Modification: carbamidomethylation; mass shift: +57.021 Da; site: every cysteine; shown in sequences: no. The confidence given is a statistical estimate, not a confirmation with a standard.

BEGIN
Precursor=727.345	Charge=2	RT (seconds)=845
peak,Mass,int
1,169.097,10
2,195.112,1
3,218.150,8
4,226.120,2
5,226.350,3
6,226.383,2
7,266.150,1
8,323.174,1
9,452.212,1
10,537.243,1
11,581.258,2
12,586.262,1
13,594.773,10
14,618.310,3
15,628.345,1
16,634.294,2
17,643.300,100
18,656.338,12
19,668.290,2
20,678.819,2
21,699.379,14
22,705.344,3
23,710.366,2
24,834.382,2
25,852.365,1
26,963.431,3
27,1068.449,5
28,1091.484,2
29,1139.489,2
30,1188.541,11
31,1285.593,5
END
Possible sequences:
1) PAPPQEESPSSEAK - secure
PTMs: none | Formula: C61H96N16O25 | Matched intensity: 80% | Backbone bonds with an ion: 9 of 13 | Source protein: MAP7 domain-containing protein 1 (MAP7D1, Q3KQU3) | Residues: 79-92 | Taxon: Homo sapiens | Precursor neutral mass: 1452.675 Da | Residues the ladder does not order: P9-E12, A13-K14
Matched peaks:
y2 218.150
y6 618.310
y7 705.344
y8 834.382
y9 963.431
y10 1091.484
y11 1188.541
y11²⁺ 594.773
y12 1285.593
y12²⁺ 643.300
y13²⁺ 678.819
b2 169.097
b3 266.150
y10-H2O²⁺ 537.243
y11-NH3²⁺ 586.262
y12-H2O²⁺ 634.294
internal PP 195.112
internal PQ 226.120
internal PPQ 323.174
internal PPQE 452.212
internal PPQEE 581.258
internal PPQEES 668.290

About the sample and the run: Biological source: Homo sapiens. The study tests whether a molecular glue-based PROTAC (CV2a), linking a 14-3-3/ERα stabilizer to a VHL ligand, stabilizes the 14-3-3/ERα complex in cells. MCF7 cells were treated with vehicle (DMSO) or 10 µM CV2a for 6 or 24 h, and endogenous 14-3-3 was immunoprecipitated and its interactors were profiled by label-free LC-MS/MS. The sample: strain: MCF7; material: cells; extract: pan-14-3-3 immunoprecipitation. Protein digestion was performed with trypsin. The spectra come from Orbitrap Exploris 480, and fragmentation was by HCD.